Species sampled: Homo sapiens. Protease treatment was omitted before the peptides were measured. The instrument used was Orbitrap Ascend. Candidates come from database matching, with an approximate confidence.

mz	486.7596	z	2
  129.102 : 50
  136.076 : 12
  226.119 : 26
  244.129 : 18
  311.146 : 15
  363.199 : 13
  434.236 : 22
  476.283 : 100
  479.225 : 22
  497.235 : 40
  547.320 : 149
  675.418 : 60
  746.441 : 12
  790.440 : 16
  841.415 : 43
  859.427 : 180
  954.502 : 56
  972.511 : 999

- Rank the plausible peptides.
  [-17.0265]-QADKASTRL
Probability: 99%
Other possibilities: none

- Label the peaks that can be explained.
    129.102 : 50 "n/a"
  136.076 : 12 "n/a"
  226.119 : 26 "n/a"
  244.129 : 18 "n/a"
  311.146 : 15 "n/a"
  363.199 : 13 "n/a"
  434.236 : 22 "n/a"
  476.283 : 100 "y4"
  479.225 : 22 "b5-H2O"
  497.235 : 40 "b5"
  547.320 : 149 "y5"
  675.418 : 60 "y6"
  746.441 : 12 "n/a"
  790.440 : 16 "y7"
  841.415 : 43 "b8"
  859.427 : 180 "n/a"
  954.502 : 56 "n/a"
  972.511 : 999 "p"

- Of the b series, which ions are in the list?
  b5 and b8.